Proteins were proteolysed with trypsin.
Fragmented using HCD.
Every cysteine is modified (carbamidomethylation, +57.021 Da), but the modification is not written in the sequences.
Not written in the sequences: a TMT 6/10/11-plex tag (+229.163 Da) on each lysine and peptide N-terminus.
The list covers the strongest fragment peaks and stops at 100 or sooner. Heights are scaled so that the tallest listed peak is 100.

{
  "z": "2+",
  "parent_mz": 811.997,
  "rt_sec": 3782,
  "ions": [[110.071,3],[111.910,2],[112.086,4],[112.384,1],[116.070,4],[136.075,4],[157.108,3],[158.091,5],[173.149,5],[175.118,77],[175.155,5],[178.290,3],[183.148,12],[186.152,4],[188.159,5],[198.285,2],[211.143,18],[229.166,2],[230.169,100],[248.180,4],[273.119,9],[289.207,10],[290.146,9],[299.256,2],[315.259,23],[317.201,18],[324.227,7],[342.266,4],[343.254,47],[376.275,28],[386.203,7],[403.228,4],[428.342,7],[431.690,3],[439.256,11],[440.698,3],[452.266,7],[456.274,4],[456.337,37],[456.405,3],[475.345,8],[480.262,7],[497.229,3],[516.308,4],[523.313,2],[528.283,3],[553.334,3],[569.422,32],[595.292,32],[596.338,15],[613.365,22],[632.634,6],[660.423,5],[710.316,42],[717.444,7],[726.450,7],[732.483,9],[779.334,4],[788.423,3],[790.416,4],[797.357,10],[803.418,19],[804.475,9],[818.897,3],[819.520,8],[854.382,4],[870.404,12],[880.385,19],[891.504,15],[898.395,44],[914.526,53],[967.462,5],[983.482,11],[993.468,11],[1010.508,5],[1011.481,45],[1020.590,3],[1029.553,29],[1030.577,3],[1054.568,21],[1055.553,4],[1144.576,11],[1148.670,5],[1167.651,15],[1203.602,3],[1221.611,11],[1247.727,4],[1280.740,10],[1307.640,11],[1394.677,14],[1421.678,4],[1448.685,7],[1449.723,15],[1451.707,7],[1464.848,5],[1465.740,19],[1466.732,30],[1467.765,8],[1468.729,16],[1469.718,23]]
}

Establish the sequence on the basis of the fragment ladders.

The precursor ion (m/z 811.997, charge 2+) has a neutral mass of 1621.979 Da.

Starting from water plus a proton (19.018), the y series reads from the C-terminus:
y1 376.275: +357.257 = K(+229.16)
y2 475.345: +99.070 = V
y4 660.423: +185.078 = possibly A + N, or G + Q (order not shown)
y5 717.444: +57.021 = G
y6 804.475: +87.031 = S
y7 891.504: +87.029 = S
y8 1054.568: +163.064 = Y
y9 1167.651: +113.083 = L/I
y10 1280.740: +113.089 = L/I
Last y ion to MH+: 342.25 = L/I with the terminal +229.16

Beginning at a proton (1.007), read the b ions from the N-terminus:
b1 343.254: +342.247 = L/I with the terminal +229.16
b2 456.337: +113.083 = L/I
b3 569.422: +113.085 = L/I
b4 732.483: +163.061 = Y
b5 819.520: +87.037 = S
b? 1020.590: +201.070 = possibly N + S (order not shown)
b? 1247.727: +227.137 = possibly A + R, or L/I + N, or Q + V (order not shown)
Between the last b ion and the whole peptide (MH+ - H2O): 357.25 = K(+229.16)

The complement of y 660.423 lies 57.02 from b 1020.590: G
The complement of y 475.345 lies 128.06 from b 1020.590: Q

With a calculated mass of 1621.981 Da, IIIYSSGGQVK is the matched peptide. The masses do not tell L from I, so that choice is not read from the ladders.

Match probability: 99%
Marked peaks: {"376.275": "y1", "475.345": "y2", "660.423": "y4", "717.444": "y5", "804.475": "y6", "891.504": "y7", "1054.568": "y8", "1167.651": "y9", "1280.740": "y10", "343.254": "b1", "456.337": "b2", "569.422": "b3", "732.483": "b4", "819.520": "b5", "1020.590": "b8", "1247.727": "b10", "315.259": "a1", "428.342": "a2", "136.075": "imm. Y", "230.169": "intact tag"}